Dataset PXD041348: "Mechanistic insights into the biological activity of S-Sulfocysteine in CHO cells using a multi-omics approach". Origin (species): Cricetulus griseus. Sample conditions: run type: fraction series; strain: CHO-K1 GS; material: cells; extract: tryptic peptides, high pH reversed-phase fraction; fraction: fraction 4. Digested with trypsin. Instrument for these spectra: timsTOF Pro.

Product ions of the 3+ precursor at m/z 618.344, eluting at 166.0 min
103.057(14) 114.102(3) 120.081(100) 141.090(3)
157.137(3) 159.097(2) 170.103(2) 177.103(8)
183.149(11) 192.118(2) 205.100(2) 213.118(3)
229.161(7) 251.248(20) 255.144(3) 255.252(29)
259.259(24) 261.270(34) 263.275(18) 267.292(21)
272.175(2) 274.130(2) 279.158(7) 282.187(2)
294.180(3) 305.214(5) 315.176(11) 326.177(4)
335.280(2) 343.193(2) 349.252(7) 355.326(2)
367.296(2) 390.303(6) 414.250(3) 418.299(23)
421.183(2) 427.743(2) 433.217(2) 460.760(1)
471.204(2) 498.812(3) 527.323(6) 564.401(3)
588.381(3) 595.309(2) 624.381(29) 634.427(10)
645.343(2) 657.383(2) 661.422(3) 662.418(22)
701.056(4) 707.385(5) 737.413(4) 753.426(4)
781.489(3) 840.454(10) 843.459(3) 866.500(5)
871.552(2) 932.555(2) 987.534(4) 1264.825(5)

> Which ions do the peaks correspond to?
272.175 y2; 414.250 y4; 527.323 y5; 624.381 y6; 753.426 y7; 840.454 y8; 987.534 y9; 418.299 b1; 662.418 b3; 866.500 b5; 255.144 y2-NH3; 326.177 y3-NH3; 390.303 a1; 634.427 a3; 120.081 imm F; 305.214 intact tag

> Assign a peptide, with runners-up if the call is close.
* [TMTpro]-LPFFGFSEPLAAPR	almost certain

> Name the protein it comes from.
Ubiquitin-like modifier-activating enzyme 1 (Uba1, G3IBG3), residues 931 to 944.

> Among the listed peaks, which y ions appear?
y2, y4, y5, y6, y7, y8 and y9.

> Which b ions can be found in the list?
b1, b3 and b5.